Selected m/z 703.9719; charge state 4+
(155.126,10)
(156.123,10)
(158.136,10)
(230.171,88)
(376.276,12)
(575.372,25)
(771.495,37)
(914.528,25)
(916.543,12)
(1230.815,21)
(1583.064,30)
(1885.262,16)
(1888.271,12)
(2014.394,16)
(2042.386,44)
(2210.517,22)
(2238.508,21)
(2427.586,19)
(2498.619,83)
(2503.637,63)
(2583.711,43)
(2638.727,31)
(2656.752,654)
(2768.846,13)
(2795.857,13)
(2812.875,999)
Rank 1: [TMT6plex]-K[TMT6plex]AGGTK[TMT6plex]PK[TMT6plex]K[TMT6plex]PVGAAK[TMT6plex]
Estimated confidence: probable
Modifications: a TMT 6/10/11-plex tag on the N-terminus, a TMT 6/10/11-plex tag on K1, a TMT 6/10/11-plex tag on K6, a TMT 6/10/11-plex tag on K8, a TMT 6/10/11-plex tag on K9 and a TMT 6/10/11-plex tag on K15 | Elemental formula: C112[13C]24H236N26[15N]6O29 | Calculated mass: 2811.8603 Da | Error: -0.6 ppm | Intensity explained: 56% | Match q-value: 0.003 | Protein match: Histone H1.2 (H1-2, P16403) | Location: 122-136
Assigned peaks: precursor = 2812.875 | tag ion = 230.171 | b9 = 2042.386 | y6 = 771.495 | y9 = 1583.064 | y4 = 575.372 | a11 = 2210.517 | b6 = 1230.815 | b11 = 2238.508 | a9 = 2014.394 | y1 = 376.276

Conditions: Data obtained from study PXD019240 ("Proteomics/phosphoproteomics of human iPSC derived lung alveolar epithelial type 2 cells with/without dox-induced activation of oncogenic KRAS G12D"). Species sampled: Homo sapiens. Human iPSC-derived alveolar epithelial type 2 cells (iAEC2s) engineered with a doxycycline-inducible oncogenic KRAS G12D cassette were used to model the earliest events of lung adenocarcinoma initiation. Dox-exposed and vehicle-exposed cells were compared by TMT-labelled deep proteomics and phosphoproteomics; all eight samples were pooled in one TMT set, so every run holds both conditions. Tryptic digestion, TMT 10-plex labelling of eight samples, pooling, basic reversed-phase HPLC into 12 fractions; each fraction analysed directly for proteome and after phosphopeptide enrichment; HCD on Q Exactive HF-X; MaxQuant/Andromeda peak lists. The sample: strain: iPSC line with NKX2-1 GFP and SFTPC tdTomato reporters; material: iPSC-derived alveolar epithelial type 2 cells; genotype: doxycycline-inducible KRAS G12D in AAVS1; extract: phosphopeptide enrichment; tmt mix: doxycycline vs vehicle. Digested with trypsin. Instrument = Q Exactive HF-X. Fragment peaks have been charge-reduced to 1+ wherever their charge could be determined.